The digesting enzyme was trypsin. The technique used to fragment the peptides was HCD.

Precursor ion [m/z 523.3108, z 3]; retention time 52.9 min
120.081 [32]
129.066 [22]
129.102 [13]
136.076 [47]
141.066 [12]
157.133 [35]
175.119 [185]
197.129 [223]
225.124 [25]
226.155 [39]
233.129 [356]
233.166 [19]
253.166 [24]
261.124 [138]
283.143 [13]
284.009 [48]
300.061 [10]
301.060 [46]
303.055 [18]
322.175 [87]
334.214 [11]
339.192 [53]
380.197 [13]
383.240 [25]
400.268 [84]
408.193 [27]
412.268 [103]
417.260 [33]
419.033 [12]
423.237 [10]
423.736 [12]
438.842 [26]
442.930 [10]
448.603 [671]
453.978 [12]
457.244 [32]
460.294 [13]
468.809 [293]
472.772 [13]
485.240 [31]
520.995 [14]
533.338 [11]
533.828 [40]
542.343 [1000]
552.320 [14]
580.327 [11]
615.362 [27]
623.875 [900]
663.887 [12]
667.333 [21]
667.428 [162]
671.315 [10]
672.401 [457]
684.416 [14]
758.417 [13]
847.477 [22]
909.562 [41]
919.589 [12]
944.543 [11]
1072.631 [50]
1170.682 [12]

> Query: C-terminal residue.
Arginine, R.

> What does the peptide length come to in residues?
It has 13 residues.

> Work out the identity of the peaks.
y9++ = 542.34 | y10++ = 623.88 | y11+++ = 448.60 | y11++ = 672.40 | int. PY-CO = 233.13 | y8++ = 468.81 | a2 = 197.13 | y1 = 175.12 | y6 = 667.43 | int. PY = 261.12 | y7++ = 412.27 | b3 = 322.18 | y3 = 400.27 | immonium Y = 136.08 | y9-NH3++ = 533.83 | int. PK = 226.16 | int. FIR = 417.26 | a4 = 457.24 | immonium F = 120.08 | b4 = 485.24 | int. PYF = 408.19 | y10-NH3++ = 615.36 | y3-NH3 = 383.24 | b2 = 225.12 | y8-NH3++ = 460.29 | y11-NH3++ = 663.89 | y8-NH3 = 919.59 | int. YFIR = 580.33 | y6++ = 334.21

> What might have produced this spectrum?
1. (pyro)-QLPYFIRPAVPKR: secure, 99%